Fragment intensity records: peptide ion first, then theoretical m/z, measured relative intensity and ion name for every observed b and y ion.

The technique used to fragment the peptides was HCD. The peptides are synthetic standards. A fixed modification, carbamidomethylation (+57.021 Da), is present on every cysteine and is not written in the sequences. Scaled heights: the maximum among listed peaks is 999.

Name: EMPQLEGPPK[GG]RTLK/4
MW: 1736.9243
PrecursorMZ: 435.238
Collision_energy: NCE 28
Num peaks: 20
147.113 110 y1
260.197 20 y2
261.090 50 b2
318.535 60 y7^3+
337.542 30 y8^3+
418.251 10 y10^3+
428.772 270 y6^2+
477.298 370 y7^2+
486.202 110 b4
493.288 949 y12^3+
505.809 999 y8^2+
517.346 20 y4
570.330 420 y9^2+
599.286 50 b5
626.872 440 y10^2+
690.902 140 y11^2+
759.484 20 y5
856.536 130 y6
953.589 10 y7
1010.611 10 y8

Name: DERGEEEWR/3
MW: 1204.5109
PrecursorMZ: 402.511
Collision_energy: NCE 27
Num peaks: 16
175.119 370 y1
201.093 40 b3^2+
245.077 60 b2
294.125 50 b5^2+
358.646 20 b6^2+
361.198 999 y2
401.178 70 b3
423.167 30 b7^2+
458.199 110 b4
490.241 519 y3
545.749 140 y8^2+
587.242 390 b5
619.283 250 y4
716.285 200 b6
805.348 10 y6
845.327 20 b7

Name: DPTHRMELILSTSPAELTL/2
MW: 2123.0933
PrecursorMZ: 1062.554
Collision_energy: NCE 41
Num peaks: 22
132.102 66 y1
213.087 105 b2
233.150 368 y2
314.135 53 b3
346.234 26 y3
451.194 79 b4
546.313 118 y5
547.277 999 b9^2+
603.819 408 b10^2+
607.295 66 b5
643.366 79 y6
647.335 145 b11^2+
738.335 39 b6
741.375 26 b13^2+
837.461 92 y15^2+
867.378 289 b7
980.462 447 b8
1093.546 408 b9
1206.630 171 b10
1293.662 53 b11
1394.710 13 b12
1481.742 26 b13

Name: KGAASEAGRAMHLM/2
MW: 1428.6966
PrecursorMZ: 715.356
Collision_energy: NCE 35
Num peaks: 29
150.058 105 y1
186.124 171 b2
257.161 237 b3
263.142 105 y2
328.198 210 b4
400.201 276 y3
415.230 53 b5
450.238 53 b10^2+
515.759 92 b11^2+
531.242 53 y4
544.273 79 b6
584.288 999 b12^2+
602.279 66 y5
615.310 39 b7
622.797 92 y12^2+
640.830 460 b13^2+
651.308 184 y13^2+
758.380 39 y6
815.401 224 y7
828.432 53 b9
886.439 539 y8
899.469 79 b10
1015.481 316 y9
1030.510 316 b11
1102.513 749 y10
1167.569 92 b12
1173.550 408 y11
1244.587 210 y12
1301.609 670 y13

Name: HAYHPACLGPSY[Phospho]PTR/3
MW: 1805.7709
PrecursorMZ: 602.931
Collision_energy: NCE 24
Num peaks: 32
175.119 100 y1
209.103 170 b2
255.116 30 b4^2+
303.643 40 b5^2+
339.161 559 b6^2+
372.167 40 b3
373.219 100 y3
400.671 739 y6^2+
419.177 999 b7^2+
429.181 430 y7^2+
475.719 659 b8^2+
485.723 150 y8^2+
504.229 929 b9^2+
509.226 659 b4
552.756 30 b10^2+
565.739 170 y9^2+
596.272 150 b11^2+
616.249 90 y4
649.784 749 y11^2+
677.315 160 b6
703.281 100 y5
717.787 70 b12^2+
718.313 80 y12^2+
799.845 160 y13^2+
800.334 899 y6
835.363 290 y14^2+
837.346 100 b7
857.355 959 y7
950.430 170 b8
970.439 260 y8
1007.452 240 b9
1130.470 270 y9

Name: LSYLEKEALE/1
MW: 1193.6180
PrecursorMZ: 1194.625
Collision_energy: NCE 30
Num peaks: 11
201.123 50 b2
364.187 689 b3
477.271 250 b4
589.319 519 y5
606.313 280 b5
718.362 170 y6
734.408 200 b6
831.446 80 y7
863.451 989 b7
934.488 999 b8
1047.572 370 b9

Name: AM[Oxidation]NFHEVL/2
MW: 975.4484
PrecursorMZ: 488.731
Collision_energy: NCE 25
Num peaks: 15
132.102 490 y1
219.080 280 b2
231.170 140 y2
309.129 40 b5^2+
333.123 70 b3
373.650 999 b6^2+
423.184 529 b7^2+
453.213 170 y7^2+
497.272 160 y4
617.250 150 b5
644.340 90 y5
746.293 669 b6
758.383 849 y6
845.361 829 b7
905.419 130 y7

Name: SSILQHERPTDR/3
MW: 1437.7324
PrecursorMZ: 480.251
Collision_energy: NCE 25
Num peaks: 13
175.071 98 b2
175.119 59 y1
288.155 59 b3
322.677 20 y5^2+
387.199 59 y6^2+
401.239 20 b4
455.728 157 y7^2+
476.254 39 b8^2+
488.246 39 y4
519.757 392 y8^2+
576.299 999 y9^2+
632.841 568 y10^2+
676.357 118 y11^2+

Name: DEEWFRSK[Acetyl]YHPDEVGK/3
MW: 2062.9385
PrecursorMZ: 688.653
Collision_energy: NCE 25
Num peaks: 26
147.113 239 y1
204.134 239 y2
245.077 291 b2
303.203 239 y3
374.119 271 b3
391.196 167 y7^2+
432.245 73 y4
472.727 52 y8^2+
560.199 42 b4
560.757 104 b8^2+
601.296 42 y10^2+
644.325 999 y6
710.818 906 b10^2+
752.881 489 y12^2+
781.384 125 y7
816.857 406 b12^2+
845.920 687 y13^2+
863.368 52 b6
881.379 926 b13^2+
910.442 739 y14^2+
930.913 614 b14^2+
944.447 73 y8
959.424 968 b15^2+
1120.506 73 b8
1283.569 208 b9
1420.628 52 b10

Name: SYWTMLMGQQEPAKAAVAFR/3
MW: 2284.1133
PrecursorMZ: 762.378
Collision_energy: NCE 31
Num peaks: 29
175.119 141 y1
251.103 228 b2
322.187 54 y2
381.735 11 y7^2+
393.224 119 y3
437.182 174 b3
465.780 163 y9^2+
492.293 76 y4
530.301 11 y10^2+
538.230 174 b4
563.330 141 y5
594.330 76 y11^2+
634.367 261 y6
658.359 109 y12^2+
669.270 54 b5
686.870 999 y13^2+
752.390 988 y14^2+
782.354 65 b6
808.932 727 y15^2+
833.499 54 y8
874.453 532 y16^2+
924.977 543 y17^2+
930.552 879 y9
1018.016 195 y18^2+
1059.595 228 y10
1187.653 152 y11
1315.712 22 y12
1372.733 109 y13
1503.774 22 y14